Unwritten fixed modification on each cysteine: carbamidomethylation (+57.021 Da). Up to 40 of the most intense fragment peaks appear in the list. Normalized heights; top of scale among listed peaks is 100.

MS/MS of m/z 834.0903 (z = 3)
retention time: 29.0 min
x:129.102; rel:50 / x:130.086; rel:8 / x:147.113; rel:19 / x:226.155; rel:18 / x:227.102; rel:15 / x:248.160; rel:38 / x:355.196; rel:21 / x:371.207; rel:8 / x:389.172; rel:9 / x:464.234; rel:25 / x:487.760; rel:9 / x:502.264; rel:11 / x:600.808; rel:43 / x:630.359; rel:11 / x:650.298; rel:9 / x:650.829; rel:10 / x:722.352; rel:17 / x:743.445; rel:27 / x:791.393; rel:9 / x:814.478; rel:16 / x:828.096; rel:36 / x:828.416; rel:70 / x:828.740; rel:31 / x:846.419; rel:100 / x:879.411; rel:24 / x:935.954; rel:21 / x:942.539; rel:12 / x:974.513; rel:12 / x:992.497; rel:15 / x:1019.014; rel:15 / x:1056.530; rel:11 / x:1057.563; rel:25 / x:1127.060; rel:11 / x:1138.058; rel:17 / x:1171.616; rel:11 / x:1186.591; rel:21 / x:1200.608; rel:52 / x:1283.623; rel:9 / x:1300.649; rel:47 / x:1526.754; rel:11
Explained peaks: 846.419 (y8); 828.416 (parent-NH3+++); 1200.608 (y11); 129.102 (y1-H2O); 1300.649 (b11); 600.808 (y11++); 248.160 (y2); 743.445 (b6); 1057.563 (b9); 464.234 (y4); 879.411 (y16++); 1186.591 (y21++); 935.954 (y17++); 355.196 (internal PEK); 147.113 (y1); 226.155 (b2); 1138.058 (y20++); 722.352 (y13++); 814.478 (b7); 227.102 (internal EP); 1019.014 (b18++); 992.497 (y18++); 974.513 (y9); 942.539 (b8); 1526.754 (b13); 630.359 (b5); 1056.530 (y19++); 1127.060 (b20++); 502.264 (internal PYQL); 1171.616 (b10); 650.829 (b11++); 791.393 (y21+++); 487.760 (y9++); 1283.623 (b11-NH3); 650.298 (y6); 371.207 (b3-H2O); 130.086 (y1-NH3)
Candidate peptides:
#1 KPYQLIAQDNEPEKPVADSETK 0.99
Modifications: none | Monoisotopic mass: 2499.2493 Da | Mass error: -0.1 ppm | Matched intensity: 92% | Cleavages seen: 17 of 21 | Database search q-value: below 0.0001 | From protein: Excitatory amino acid transporter 1 (Slc1a3, P56564)

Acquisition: The study's record names Homo sapiens and Mus musculus. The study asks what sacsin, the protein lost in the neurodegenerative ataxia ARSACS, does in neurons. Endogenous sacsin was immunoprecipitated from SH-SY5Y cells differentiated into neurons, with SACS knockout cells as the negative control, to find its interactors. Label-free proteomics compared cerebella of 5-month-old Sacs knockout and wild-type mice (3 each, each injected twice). The sample: strain: C57BL/6; material: cerebellum; genotype: Sacs knockout; extract: whole tissue lysate (8 M urea); method: Orbitrap Exploris 480. Proteins were cut into peptides with trypsin. Peptides were fragmented with HCD.